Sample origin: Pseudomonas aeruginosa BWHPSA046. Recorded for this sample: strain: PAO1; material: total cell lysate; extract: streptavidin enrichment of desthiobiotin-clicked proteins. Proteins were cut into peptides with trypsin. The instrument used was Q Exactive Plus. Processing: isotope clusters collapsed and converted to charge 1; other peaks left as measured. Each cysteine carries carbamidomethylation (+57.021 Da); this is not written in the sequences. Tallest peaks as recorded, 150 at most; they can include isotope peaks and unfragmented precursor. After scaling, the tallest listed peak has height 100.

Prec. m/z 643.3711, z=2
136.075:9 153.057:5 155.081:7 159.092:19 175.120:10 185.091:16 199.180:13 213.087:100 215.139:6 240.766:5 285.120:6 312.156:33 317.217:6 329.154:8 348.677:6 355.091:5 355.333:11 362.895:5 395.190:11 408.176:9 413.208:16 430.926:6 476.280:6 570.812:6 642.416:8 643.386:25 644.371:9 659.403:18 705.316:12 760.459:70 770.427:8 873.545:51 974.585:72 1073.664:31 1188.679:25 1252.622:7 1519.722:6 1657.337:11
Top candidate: PDVTLTTLQGLK
ID confidence: 99%
Mods: none
Calculated monoisotopic mass: 1284.7289 Da
Cleavages seen: 7 of 11
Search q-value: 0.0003
Order not fixed by the main ion series: T7-Q9, G10-K12
Annotation: 213.09 [b2]; 974.59 [y9]; 760.46 [y7]; 873.55 [y8]; 312.16 [b3]; 1073.66 [y10]; 1188.68 [y11]; 659.40 [y6]; 185.09 [a2]; 413.21 [b4]; 395.19 [b4-18]; 215.14 [internal-TL]; 317.22 [y3]